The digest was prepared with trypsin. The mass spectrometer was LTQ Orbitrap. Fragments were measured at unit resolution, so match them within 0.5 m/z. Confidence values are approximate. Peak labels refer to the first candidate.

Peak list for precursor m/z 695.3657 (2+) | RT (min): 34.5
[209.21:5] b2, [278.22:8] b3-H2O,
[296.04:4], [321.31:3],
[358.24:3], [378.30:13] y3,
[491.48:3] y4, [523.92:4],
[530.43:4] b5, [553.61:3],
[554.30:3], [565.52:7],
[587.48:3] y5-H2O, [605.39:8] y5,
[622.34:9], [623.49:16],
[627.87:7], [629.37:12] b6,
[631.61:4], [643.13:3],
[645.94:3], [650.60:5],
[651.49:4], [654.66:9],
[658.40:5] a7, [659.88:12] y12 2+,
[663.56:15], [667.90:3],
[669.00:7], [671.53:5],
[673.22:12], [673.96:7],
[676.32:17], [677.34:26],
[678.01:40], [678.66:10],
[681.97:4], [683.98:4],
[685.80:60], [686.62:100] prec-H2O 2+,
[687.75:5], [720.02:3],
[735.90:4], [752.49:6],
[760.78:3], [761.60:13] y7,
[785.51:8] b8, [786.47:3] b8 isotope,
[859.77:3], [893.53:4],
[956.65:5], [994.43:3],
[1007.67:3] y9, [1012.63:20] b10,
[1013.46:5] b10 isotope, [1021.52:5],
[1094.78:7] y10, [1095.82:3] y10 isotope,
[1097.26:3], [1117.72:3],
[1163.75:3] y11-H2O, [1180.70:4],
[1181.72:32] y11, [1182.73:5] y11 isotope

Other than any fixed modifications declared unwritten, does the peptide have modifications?
Yes. To report: oxidation on M5 and a heavy SILAC label on K13.

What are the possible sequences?
AHSSM[Oxidation]VGVNLPQK[Label:13C(6)]
Conf.: 99%
Other contenders: none